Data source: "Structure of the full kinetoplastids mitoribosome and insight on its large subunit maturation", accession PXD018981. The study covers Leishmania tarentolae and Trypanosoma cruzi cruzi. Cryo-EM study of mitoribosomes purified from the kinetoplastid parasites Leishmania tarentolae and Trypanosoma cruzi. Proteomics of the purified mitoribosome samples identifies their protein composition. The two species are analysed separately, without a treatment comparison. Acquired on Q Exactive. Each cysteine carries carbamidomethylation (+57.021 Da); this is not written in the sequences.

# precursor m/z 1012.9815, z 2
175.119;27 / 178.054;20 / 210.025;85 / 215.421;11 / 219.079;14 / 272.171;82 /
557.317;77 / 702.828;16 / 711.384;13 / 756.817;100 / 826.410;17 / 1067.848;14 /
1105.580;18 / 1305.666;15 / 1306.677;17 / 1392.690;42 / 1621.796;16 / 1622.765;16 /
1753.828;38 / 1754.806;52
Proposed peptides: no peptide assigned